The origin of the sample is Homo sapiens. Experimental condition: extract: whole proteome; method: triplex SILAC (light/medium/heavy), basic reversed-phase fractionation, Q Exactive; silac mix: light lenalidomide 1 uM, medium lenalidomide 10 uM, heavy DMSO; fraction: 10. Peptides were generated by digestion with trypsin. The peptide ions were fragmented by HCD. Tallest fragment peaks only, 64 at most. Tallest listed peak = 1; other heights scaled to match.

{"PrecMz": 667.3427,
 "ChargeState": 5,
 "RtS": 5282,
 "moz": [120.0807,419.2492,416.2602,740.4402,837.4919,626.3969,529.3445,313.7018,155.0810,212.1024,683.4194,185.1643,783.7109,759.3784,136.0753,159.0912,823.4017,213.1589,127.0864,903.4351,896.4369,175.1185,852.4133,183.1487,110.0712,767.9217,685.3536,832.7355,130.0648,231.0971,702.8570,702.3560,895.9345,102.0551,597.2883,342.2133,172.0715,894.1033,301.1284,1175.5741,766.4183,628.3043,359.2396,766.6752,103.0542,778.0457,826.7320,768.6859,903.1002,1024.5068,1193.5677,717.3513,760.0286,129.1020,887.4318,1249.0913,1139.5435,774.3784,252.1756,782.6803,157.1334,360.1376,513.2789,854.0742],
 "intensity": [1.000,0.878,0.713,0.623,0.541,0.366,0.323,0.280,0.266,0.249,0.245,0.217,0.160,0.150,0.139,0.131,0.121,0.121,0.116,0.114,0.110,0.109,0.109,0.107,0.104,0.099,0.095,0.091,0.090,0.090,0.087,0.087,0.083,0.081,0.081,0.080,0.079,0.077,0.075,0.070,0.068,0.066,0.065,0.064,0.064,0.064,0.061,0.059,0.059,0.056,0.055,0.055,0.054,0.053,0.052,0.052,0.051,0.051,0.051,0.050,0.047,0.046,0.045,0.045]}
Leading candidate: LVYHDFFRDPLNWSKTEEAFPGGPLGALR 0.99
Modifications: none; Elemental formula: C156H226N40O42; Calculated mass: 3331.6778 Da; From protein: Elongator complex protein 5 (ELP5, Q8TE02); Position in protein: 64-92; Taxon: Homo sapiens; Neutral mass: 3331.677 Da; Order taken from the database: L1-V2, Y3-H4, F6-D9, P10-L11, K15-E18, A27-L28
Peak assignments: 175.1185 -> y1+ | 359.2396 -> y3+ | 416.2602 -> y4+ | 529.3445 -> y5+ | 626.3969 -> y6+ | 313.7018 -> y6++ | 683.4194 -> y7+ | 342.2133 -> y7++ | 740.4402 -> y8+ | 837.4919 -> y9+ | 419.2492 -> y9++ | 213.1589 -> b2+ | 513.2789 -> b4+ | 628.3043 -> b5+ | 1193.5677 -> b9+ | 597.2883 -> b9++ | 702.3560 -> b11++ | 759.3784 -> b12++ | 852.4133 -> b13++ | 895.9345 -> b14++ | 1139.5435 -> b18++ | 760.0286 -> b18+++ | 783.7109 -> b19+++ | 832.7355 -> b20+++ | 903.1002 -> b23+++ | 185.1643 -> a2+ | 127.0864 -> int. PG-CO | 155.0810 -> int. PG | 212.1024 -> int. PGG | 231.0971 -> int. TE | 301.1284 -> int. YH | 360.1376 -> int. TEE | 102.0551 -> immonium E | 110.0712 -> immonium H | 120.0807 -> immonium F | 136.0753 -> immonium Y | 159.0912 -> immonium W | 702.8570 -> b11++ iso1 | 896.4369 -> b14++ iso1 | 903.4351 -> b23+++ iso1